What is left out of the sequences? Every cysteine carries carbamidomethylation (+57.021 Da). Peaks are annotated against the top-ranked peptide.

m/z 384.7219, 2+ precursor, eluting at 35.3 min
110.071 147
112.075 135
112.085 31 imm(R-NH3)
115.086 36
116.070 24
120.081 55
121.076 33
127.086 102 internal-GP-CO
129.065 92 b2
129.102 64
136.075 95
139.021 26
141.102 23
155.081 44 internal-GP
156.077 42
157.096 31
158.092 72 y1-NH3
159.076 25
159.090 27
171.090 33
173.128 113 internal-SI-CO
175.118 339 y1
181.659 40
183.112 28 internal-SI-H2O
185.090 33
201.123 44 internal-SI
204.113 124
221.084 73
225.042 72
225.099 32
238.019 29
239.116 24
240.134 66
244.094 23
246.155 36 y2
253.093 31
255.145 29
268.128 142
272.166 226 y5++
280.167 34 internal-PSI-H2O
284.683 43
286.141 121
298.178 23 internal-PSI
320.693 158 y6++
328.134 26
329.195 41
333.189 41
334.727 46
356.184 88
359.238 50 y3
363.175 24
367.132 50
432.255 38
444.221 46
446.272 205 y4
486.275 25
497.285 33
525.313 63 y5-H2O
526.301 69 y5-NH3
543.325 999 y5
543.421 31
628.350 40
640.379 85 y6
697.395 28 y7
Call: AGPPSIAR
Conf.: very high, 99%
Next best: nothing close
Modifications: none; Elemental formula: C33H57N11O10; Precursor mass error: +0.3 ppm; Intensity explained: 56%; Bonds covered: 7 of 7; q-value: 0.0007; Organism: Mycobacterium tuberculosis; Measured neutral mass: 767.429 Da; Stretches of unproven order: none

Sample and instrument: Sample organism: Mycobacterium tuberculosis H37Rv. The protein sample was treated with trypsin for digestion. Analysis was carried out on Orbitrap Eclipse.